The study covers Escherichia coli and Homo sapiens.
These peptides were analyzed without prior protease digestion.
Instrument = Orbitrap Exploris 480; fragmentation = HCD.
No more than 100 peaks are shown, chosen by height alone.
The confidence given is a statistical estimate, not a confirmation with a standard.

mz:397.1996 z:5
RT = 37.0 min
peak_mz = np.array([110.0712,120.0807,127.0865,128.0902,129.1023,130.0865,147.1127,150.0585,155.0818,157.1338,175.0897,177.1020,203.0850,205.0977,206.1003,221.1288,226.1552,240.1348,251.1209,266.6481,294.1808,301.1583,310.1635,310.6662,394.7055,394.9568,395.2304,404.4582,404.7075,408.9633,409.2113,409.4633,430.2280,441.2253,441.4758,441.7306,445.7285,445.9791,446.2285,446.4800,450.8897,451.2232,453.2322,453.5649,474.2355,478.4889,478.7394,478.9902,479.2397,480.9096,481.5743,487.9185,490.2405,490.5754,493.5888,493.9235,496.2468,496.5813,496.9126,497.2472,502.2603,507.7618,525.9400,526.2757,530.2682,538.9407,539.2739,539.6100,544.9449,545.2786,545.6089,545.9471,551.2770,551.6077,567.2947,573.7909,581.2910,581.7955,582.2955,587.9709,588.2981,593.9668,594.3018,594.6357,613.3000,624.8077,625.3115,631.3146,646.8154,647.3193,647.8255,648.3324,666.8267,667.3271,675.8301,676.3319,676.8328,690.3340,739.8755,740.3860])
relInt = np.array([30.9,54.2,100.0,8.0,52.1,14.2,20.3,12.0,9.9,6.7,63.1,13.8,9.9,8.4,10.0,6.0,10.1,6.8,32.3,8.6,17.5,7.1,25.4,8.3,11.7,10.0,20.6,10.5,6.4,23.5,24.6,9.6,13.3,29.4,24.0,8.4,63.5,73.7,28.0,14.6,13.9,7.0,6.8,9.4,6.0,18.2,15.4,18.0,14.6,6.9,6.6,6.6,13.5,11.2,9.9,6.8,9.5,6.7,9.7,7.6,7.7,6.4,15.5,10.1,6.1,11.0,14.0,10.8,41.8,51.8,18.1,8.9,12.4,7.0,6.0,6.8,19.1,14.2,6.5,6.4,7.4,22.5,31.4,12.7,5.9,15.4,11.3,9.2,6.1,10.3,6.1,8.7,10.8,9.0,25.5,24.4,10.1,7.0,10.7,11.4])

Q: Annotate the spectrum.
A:
  147.1127 y1 +K
  294.1808 y2 +F
  395.2304 y3 +T
  266.6481 y4 2+ +H
  310.1635 y5 2+ +S
  545.2786 y10 2+
  573.7909 y11 2+ +G
  647.3193 y12 2+ +F
  675.8301 y13 2+ +G
  450.8897 y13 3+
  739.8755 y14 2+ +K
  493.5888 y14 3+
  525.9400 y15 3+ +P
  544.9449 y16 3+ +G
  593.9668 y17 3+ +F
  203.0850 b2 +AM
  129.1023 y1-H2O
  130.0865 y1-NH3
  301.1583 y5-H2O 2+
  666.8267 y13-H2O 2+
  175.0897 a2
  496.2468 prec 4+
  110.0712 imm H
  120.0807 imm F
  310.6662 y5 2+ iso1
  451.2232 y13 3+ iso1
  493.9235 y14 3+ iso1
  526.2757 y15 3+ iso1
  594.3018 y17 3+ iso1
  594.6357 y17 3+ iso2
  647.8255 y12 2+ iso1
  648.3324 y12 2+ iso2
  667.3271 y13-H2O 2+ iso1
  676.3319 y13 2+ iso1
  676.8328 y13 2+ iso2

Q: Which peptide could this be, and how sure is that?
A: {"AMFGPKGFGRGGAESHTFK": 0.99}

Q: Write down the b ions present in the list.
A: b2.

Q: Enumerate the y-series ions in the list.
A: y1, y2, y3, y4, y5, y10, y11, y12, y13, y14, y15, y16 and y17.